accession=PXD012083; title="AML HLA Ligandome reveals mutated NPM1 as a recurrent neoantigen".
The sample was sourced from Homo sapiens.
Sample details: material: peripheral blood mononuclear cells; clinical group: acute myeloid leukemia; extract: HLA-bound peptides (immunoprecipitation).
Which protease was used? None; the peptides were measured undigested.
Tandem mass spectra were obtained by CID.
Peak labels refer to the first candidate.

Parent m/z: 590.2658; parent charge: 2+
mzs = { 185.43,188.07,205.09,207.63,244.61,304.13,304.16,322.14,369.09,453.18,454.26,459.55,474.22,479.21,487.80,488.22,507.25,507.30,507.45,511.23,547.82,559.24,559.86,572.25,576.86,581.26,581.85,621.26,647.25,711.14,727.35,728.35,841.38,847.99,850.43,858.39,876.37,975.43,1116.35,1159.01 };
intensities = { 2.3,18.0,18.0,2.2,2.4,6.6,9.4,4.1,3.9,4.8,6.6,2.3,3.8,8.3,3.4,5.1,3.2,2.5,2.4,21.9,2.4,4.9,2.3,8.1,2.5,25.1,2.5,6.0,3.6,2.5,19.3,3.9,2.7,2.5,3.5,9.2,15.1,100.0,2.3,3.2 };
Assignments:
mz,ion
304.16,y2
727.35,y7
858.39,y8
511.23,y9(2+)
322.14,b3
453.18,b4
647.25,b6
876.37,b9
975.43,b10
488.22,b10(2+)
304.13,b3-H2O
479.21,b10-H2O(2+)
581.26,p-H2O(2+)
Putative peptide: GTYMGHTGAVW, secure
PTMs: none; Chemical formula: C53H74N14O15S; Intensity explained: 66%; Bond coverage: 6 of 10; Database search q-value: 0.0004; Protein match: Eukaryotic translation initiation factor 3 subunit I (EIF3I, Q13347); Protein positions: 46-56; Organism: Homo sapiens; Measured neutral mass: 1178.517 Da; Order not shown by the fragments: G1-T2, G5-H6, T7-A9